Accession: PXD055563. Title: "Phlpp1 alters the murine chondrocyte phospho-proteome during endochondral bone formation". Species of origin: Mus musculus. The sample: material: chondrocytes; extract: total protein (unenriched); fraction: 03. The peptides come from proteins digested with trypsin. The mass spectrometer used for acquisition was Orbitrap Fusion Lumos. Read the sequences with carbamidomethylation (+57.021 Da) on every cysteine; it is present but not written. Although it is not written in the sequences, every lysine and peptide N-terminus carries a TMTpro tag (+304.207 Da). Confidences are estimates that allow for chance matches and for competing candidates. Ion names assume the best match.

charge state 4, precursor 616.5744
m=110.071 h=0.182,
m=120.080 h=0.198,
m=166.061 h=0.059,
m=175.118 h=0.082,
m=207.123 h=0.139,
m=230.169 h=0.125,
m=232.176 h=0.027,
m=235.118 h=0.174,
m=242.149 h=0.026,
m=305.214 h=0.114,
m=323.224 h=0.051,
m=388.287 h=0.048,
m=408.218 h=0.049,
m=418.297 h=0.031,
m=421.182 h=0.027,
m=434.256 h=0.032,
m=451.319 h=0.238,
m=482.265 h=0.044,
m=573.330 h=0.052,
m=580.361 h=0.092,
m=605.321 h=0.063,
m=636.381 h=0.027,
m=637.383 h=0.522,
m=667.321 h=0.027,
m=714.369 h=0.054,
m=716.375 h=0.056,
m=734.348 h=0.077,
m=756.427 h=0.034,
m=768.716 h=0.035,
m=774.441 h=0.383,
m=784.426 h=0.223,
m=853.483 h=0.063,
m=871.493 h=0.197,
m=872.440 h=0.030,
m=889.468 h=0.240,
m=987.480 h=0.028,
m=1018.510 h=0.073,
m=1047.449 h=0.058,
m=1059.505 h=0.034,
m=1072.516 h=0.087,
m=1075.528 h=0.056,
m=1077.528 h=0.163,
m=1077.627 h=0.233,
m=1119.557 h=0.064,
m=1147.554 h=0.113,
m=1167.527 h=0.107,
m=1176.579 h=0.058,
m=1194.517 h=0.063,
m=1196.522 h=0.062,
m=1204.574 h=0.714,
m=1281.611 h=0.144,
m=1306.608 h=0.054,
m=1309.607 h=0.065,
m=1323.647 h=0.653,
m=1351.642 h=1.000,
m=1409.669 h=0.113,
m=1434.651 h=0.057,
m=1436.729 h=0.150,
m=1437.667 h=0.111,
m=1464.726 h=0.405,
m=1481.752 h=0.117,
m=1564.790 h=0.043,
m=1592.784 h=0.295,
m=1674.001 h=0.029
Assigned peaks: 110.07 is immonium H, 120.08 is immonium F, 207.12 is int(PH-CO), 235.12 is int(PH), 242.15 is int(LQ), 305.21 is tag ion, 421.18 is int(PHGE), 434.26 is b1, 451.32 is y1, 573.33 is b2-NH3, 580.36 is y2, 637.38 is y3, 667.32 is b9-H2O(2+), 756.43 is b4-H2O, 774.44 is b4, 853.48 is y5-H2O, 871.49 is y5, 872.44 is b5-NH3, 889.47 is b5, 1018.51 is b6, 1119.56 is a7, 1147.55 is b7, 1176.58 is a8, 1204.57 is b8, 1323.65 is a9, 1351.64 is b9, 1436.73 is a10, 1464.73 is b10, 1564.79 is a11, 1592.78 is b11
Best match: ERPSDEEGFLQPHGEK [99%]
Mods: only the fixed ones
Bonds covered: 12 of 15
Protein match: Inositol 1,4,5-trisphosphate-gated calcium channel ITPR3 (Itpr3, P70227)
Organism: Mus musculus
Order taken from the database: R2-S4, P12-H13